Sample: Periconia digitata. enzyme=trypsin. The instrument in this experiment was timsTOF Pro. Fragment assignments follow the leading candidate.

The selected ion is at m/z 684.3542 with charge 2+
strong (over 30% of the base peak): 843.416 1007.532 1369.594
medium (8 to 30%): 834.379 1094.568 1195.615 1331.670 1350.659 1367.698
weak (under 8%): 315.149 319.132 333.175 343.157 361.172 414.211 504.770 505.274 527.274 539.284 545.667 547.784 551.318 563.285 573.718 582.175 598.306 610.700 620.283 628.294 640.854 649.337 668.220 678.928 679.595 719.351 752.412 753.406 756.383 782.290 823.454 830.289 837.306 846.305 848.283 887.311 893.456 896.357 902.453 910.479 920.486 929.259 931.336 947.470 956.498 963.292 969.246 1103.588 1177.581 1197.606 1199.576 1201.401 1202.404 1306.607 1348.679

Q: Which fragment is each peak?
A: 752.412: y6; 823.454: y7; 910.479: y8; 1007.532: y9; 1094.568: y10; 547.784: y10(2+); 1195.615: y11; 598.306: y11(2+); 361.172: b4; 893.456: y8-NH3; 539.284: y10-NH3(2+); 1177.581: y11-H2O; 343.157: b4-H2O; 333.175: a4; 1367.698: precursor

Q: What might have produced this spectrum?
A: ATTSPSALSLYEK (almost certain)

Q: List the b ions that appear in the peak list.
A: b4.

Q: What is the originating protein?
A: Dipeptidyl peptidase 3 (PDIGIT_LOCUS610, A0A9W4U3P8), residues 541 to 553.